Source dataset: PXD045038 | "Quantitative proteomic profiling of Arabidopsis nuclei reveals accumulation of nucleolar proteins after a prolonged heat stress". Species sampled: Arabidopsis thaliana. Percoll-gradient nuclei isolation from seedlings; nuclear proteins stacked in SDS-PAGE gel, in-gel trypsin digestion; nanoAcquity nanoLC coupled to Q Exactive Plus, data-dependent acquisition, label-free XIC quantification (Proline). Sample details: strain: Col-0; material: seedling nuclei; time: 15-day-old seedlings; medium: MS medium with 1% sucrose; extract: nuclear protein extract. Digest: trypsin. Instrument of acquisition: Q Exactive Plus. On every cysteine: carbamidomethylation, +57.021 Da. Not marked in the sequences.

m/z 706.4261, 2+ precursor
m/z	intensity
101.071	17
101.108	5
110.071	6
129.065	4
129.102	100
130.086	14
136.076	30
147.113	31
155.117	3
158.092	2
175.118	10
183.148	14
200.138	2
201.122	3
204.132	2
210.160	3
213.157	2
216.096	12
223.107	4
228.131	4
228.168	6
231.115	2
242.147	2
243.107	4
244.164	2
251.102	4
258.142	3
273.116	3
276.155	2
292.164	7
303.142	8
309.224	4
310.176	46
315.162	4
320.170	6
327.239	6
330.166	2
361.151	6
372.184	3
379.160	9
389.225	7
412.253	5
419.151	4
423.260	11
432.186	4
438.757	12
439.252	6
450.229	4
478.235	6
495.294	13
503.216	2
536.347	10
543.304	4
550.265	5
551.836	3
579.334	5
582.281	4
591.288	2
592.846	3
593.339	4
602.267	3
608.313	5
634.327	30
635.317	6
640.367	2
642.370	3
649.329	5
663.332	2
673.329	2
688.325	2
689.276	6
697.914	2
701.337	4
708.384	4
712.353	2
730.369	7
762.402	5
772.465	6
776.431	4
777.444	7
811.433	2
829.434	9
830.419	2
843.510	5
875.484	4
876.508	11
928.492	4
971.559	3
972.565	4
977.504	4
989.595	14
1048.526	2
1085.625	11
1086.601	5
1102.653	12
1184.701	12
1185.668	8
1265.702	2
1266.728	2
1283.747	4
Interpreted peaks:
101.07 → imm Q
101.11 → a1
110.07 → imm H
129.10 → y1-18
130.09 → y1-17
136.08 → imm Y
147.11 → y1
210.16 → b2-18
228.17 → b2
243.11 → NQ internal
292.16 → y2-18
309.22 → b3-18
310.18 → y2
327.24 → b3
389.23 → b7^2
423.26 → y3
438.76 → b8^2
495.29 → b9^2
536.35 → y4
543.30 → y9^2
551.84 → b10^2
592.85 → y10^2
640.37 → b6
642.37 → y11^2
697.91 → precursor-17^2
772.47 → y6
777.44 → b7
843.51 → y7
876.51 → b8
971.56 → y8
972.57 → b9-17
989.60 → b9
1085.63 → y9
1102.65 → b10
1184.70 → y10
1266.73 → y11-17
1283.75 → y11
Best candidate: KVVNQAHVLIYK
Confidence: confident, 99%
Modified residues: none; Precursor neutral mass: 1410.838 Da; Stretches of unproven order: none